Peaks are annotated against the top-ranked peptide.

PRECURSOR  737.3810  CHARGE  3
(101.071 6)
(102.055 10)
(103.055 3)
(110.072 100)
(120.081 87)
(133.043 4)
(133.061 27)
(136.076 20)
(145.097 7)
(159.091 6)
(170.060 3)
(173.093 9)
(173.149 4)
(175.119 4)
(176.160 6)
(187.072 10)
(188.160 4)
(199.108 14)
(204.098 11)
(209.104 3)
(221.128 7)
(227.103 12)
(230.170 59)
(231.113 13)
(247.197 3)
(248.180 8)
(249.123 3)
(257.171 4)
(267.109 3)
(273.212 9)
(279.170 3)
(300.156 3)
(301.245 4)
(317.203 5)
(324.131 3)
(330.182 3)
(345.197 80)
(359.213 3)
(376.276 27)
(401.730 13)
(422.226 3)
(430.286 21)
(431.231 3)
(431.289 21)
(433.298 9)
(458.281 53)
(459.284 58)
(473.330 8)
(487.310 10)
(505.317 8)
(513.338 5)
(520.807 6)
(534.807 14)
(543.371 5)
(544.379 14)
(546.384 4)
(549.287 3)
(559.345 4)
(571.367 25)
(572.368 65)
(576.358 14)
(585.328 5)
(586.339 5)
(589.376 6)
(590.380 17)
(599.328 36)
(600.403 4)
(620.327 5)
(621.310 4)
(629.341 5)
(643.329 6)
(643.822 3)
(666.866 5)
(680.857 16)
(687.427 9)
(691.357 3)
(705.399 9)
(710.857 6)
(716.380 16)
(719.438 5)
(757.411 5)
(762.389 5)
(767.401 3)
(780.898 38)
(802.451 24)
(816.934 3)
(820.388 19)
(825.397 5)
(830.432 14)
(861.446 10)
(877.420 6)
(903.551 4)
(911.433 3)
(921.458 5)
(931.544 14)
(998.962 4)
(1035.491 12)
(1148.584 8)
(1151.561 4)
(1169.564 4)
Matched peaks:
y1	133.061
y2	204.098
b1	317.203
b2	430.286
b3	487.310
b5	687.427
b7	931.544
b8^2	534.807
b9^2	599.328
b10^2	680.857
b11^2	716.380
b12^2	780.898
b13^2	830.432
y2-NH3	187.072
a7	903.551
int AEV	300.156
E immonium	102.055
H immonium	110.072
F immonium	120.081
Y immonium	136.076
whole tag	230.170
Peptide matches: {"[TMT6plex]-SLGISPFHEYAEVVFTAN": 0.99}
Elemental formula: C100[13C]4H153N22[15N]O30; Monoisotopic mass: 2209.1258 Da; Explained intensity: 40%; Backbone bonds with an ion: 13 of 17; Protein: Transthyretin (TTR, A0A8C0YWX6); Position in protein: 101-118; Termini: one end was not made by the enzyme; Order not shown by the fragments: I4-S5, P6-F7, V14-T16

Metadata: Biological source: Canis lupus familiaris. Conditions of this sample: material: cerebrospinal fluid. The digest was prepared with trypsin. Acquired on Q Exactive Plus.